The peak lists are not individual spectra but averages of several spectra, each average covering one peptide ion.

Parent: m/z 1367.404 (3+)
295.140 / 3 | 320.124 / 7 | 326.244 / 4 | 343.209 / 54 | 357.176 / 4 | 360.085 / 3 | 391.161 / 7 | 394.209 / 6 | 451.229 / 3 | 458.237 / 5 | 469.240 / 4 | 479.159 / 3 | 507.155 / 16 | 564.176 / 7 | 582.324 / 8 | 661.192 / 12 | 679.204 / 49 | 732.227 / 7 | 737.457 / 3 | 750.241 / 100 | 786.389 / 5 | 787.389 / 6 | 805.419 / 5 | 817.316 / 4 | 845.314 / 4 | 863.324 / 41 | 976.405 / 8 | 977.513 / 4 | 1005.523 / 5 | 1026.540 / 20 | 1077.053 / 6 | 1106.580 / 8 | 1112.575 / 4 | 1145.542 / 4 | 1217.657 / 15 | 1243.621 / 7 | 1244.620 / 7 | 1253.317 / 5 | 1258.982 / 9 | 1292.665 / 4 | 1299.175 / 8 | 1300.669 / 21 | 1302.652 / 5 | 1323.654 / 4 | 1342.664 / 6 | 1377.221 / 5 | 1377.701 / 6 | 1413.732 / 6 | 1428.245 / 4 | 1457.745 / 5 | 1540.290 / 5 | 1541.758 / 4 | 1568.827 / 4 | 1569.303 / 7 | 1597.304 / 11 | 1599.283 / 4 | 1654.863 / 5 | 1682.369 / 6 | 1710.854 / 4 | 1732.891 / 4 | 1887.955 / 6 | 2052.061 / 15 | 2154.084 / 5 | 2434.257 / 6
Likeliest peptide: LLVPAGSVGIGGPQTGVYPLATPGGWQLIGHTSLSLFDPAR
How sure: 99%
Could also be: none
Modifications: none; Calculated mass: 4099.1895 Da; Backbone bonds with an ion: 20 of 40; Residues the ladder does not order: L1-V3, P4-V8, G9-I10, P13-T15, G16-V17, P19-L20, P23-W26, Q27-L28, S33-L34, S35-F37, P39-R41
Interpreted peaks:
295.140 / 3 = ? | 320.124 / 7 = ? | 326.244 / 4 = b(3) | 343.209 / 54 = y(3) | 357.176 / 4 = ? | 360.085 / 3 = ? | 391.161 / 7 = ? | 394.209 / 6 = y(7)-H2O^2+ | 451.229 / 3 = y(8)-NH3^2+ | 458.237 / 5 = y(4) | 469.240 / 4 = internal PAGSVG | 479.159 / 3 = ? | 507.155 / 16 = ? | 564.176 / 7 = ? | 582.324 / 8 = ? | 661.192 / 12 = ? | 679.204 / 49 = ? | 732.227 / 7 = ? | 737.457 / 3 = b(8) | 750.241 / 100 = ? | 786.389 / 5 = ? | 787.389 / 6 = y(7)-H2O | 805.419 / 5 = y(7) | 817.316 / 4 = ? | 845.314 / 4 = ? | 863.324 / 41 = ? | 976.405 / 8 = ? | 977.513 / 4 = ? | 1005.523 / 5 = y(9) | 1026.540 / 20 = y(19)^2+ | 1077.053 / 6 = y(20)^2+ | 1106.580 / 8 = y(10) | 1112.575 / 4 = y(21)^2+ | 1145.542 / 4 = ? | 1217.657 / 15 = y(23)^2+ | 1243.621 / 7 = y(11) | 1244.620 / 7 = y(11) iso1 | 1253.317 / 5 = ? | 1258.982 / 9 = y(38)^3+ | 1292.665 / 4 = ? | 1299.175 / 8 = y(24)^2+ | 1300.669 / 21 = y(12) | 1302.652 / 5 = ? | 1323.654 / 4 = ? | 1342.664 / 6 = ? | 1377.221 / 5 = y(26)^2+ | 1377.701 / 6 = y(26)^2+ iso1 | 1413.732 / 6 = y(13) | 1428.245 / 4 = ? | 1457.745 / 5 = ? | 1540.290 / 5 = y(29)^2+ | 1541.758 / 4 = ? | 1568.827 / 4 = y(30)^2+ | 1569.303 / 7 = y(30)^2+ iso1 | 1597.304 / 11 = y(31)^2+ | 1599.283 / 4 = ? | 1654.863 / 5 = y(15) | 1682.369 / 6 = y(33)^2+ | 1710.854 / 4 = ? | 1732.891 / 4 = ? | 1887.955 / 6 = y(38)^2+ | 2052.061 / 15 = y(19) | 2154.084 / 5 = ? | 2434.257 / 6 = y(23)

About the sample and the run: This sample is of Escherichia coli origin. Frag. method: HCD.